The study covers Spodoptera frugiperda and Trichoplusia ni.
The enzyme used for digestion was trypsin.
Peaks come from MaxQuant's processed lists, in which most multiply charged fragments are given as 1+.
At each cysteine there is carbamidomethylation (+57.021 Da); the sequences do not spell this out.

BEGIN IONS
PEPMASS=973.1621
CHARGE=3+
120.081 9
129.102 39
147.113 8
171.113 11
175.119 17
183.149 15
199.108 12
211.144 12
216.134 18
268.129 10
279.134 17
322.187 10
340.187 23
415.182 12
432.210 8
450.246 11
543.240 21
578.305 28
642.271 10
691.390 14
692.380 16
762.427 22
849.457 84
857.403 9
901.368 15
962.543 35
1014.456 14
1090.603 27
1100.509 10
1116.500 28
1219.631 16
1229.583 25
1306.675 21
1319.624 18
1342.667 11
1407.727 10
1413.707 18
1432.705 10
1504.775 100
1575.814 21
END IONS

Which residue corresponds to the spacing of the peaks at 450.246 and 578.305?
Observed 128.059, residue mass 128.059, matched to glutamine (Q).

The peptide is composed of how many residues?
26 residues in total.

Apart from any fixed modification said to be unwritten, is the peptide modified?
None to report.

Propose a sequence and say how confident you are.
SKPSQAEEMQLLAPTSEQISAIQQFR - 0.99

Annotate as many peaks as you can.
y1+: 175.119
y2+: 322.187
y3+: 450.246
y4+: 578.305
y5+: 691.390
y6+: 762.427
y7+: 849.457
y8+: 962.543
y9+: 1090.603
y11+: 1306.675
y12+: 1407.727
y13+: 1504.775
y14+: 1575.814
b2+: 216.134
b8+: 857.403
b10+: 1116.500
b11+: 1229.583
b12+: 1342.667
b13+: 1413.707
b2-NH3+: 199.108
internal PTSE: 415.182
internal PTSEQ: 543.240
internal PSQAEE: 642.271
Imm-F: 120.081